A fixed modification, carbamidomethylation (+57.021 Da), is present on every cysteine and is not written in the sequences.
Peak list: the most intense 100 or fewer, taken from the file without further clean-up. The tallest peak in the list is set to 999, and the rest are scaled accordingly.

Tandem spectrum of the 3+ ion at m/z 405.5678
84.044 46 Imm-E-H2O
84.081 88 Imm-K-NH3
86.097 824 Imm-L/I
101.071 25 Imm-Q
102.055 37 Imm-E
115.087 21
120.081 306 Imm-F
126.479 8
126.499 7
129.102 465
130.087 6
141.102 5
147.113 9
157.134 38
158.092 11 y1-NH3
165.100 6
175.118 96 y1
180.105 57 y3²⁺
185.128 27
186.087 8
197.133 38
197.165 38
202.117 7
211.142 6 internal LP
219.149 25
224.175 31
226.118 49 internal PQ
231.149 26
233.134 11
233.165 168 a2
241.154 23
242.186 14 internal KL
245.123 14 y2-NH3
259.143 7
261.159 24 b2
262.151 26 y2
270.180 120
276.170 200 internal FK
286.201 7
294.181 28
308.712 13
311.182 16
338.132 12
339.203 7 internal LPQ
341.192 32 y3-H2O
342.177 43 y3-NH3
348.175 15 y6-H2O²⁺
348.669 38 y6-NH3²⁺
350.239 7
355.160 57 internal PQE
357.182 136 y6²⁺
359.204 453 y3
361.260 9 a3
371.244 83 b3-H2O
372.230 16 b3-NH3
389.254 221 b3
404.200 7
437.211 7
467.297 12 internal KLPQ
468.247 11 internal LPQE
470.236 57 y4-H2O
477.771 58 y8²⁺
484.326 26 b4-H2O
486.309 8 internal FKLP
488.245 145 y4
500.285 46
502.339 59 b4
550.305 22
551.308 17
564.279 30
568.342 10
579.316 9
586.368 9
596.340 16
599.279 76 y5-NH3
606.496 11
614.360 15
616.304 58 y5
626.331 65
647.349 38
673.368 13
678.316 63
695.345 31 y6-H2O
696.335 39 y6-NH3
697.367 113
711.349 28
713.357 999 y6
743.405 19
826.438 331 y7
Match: LFKLPQEPSR 99%
PTMs: none
Chemical formula: C56H91N15O15
Error: -0.3 ppm
Matched intensity: 76%
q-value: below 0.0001
From protein: Eukaryotic translation initiation factor 3 subunit H (SMACR_03033, A0A8S8ZNR9)
Taxon: Sordaria macrospora
Precursor neutral mass: 1213.682 Da
Residues whose order the peaks leave open: L1-F2

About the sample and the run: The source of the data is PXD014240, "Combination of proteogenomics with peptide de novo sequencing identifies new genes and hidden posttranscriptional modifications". The sample was taken from Sordaria macrospora. Conditions of this sample: strain: R19027 (wild type); genotype: wild type; genome: PRJNA391581; material: mycelium; time: 7 days; medium: BMM liquid medium; method: trypsin digestion, pH 8. Proteins were cut into peptides with trypsin.